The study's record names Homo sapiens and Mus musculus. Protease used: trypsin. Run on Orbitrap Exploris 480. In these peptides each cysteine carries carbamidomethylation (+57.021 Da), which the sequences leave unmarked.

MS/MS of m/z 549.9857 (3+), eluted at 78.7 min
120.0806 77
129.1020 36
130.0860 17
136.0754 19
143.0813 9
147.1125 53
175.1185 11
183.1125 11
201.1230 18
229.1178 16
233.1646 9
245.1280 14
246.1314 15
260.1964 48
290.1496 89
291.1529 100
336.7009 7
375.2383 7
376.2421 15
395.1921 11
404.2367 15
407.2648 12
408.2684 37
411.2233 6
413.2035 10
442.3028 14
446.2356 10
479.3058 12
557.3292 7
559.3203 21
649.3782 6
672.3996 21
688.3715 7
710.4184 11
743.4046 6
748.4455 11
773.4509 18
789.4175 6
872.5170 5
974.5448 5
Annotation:
147.1125,y1
260.1964,y2
336.7009,y6^2+
710.4184,y13^2+
229.1178,b2
129.1020,y1-H2O
130.0860,y1-NH3
557.3292,y5-H2O
201.1230,a2
407.2648,PLVP internal
413.2035,PEVS internal
649.3782,PNARPL internal
Top candidate: LDPNARPLVPEVSIK
Confidence in the match: fairly confident
Competing matches: none close
Mods: none
Chemical formula: C74H126N20O22
Theoretical neutral mass: 1646.9356 Da
Source protein: Multifunctional protein CAD (CAD, P27708)
Protein positions: 151-165
Organism: Homo sapiens
Termini: one end was not made by the enzyme
Order taken from the database: L1-D2, P3-V9, P10-S13